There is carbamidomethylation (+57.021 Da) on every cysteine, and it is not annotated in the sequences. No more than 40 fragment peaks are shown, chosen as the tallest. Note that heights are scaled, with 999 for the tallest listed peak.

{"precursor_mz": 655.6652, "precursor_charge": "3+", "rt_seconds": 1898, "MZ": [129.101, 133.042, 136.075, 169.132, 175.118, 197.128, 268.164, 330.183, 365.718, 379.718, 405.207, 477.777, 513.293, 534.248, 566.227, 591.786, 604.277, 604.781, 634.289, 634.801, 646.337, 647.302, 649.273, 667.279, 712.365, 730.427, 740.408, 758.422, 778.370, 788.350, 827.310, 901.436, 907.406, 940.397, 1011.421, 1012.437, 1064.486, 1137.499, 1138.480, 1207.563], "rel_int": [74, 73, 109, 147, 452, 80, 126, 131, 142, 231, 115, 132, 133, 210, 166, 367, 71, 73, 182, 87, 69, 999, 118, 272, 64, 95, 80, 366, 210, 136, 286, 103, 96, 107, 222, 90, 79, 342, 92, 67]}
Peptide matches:
- HLLHTGVPVALCTGSCSR (fairly high, 90%)
Monoisotopic mass: 1963.9720 Da; Precursor error: +0.9 ppm; Intensity explained: 49%; Bonds covered: 8 of 17; From protein: R151.8A protein (R151.8A, G5EG26); Location: 100-117; Taxon: Caenorhabditis elegans; Precursor neutral mass: 1963.974 Da
Annotated peaks: 133.042 (C(cam) immonium) | 169.132 (internal-VP-CO) | 175.118 (y1) | 197.128 (internal-VP) | 268.164 (internal-PVA) | 330.183 (b6++) | 379.718 (b7++) | 477.777 (b9++) | 513.293 (b10++) | 566.227 (y5) | 604.277 (y11++) | 604.781 (y11++ isotope) | 649.273 (y6-H2O) | 667.279 (y6) | 730.427 (a7) | 740.408 (b7-H2O) | 758.422 (b7) | 827.310 (y7) | 940.397 (y8) | 1011.421 (y9) | 1207.563 (y11)

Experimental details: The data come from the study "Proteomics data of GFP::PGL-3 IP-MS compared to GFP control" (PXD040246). The sample was prepared from Caenorhabditis elegans. Conditions of this sample: material: embryos; treatment: heat stress (26 °C); extract: GFP-Trap immunoprecipitation. Enzyme used for proteolysis: trypsin. These are HCD spectra acquired on Orbitrap Exploris 480.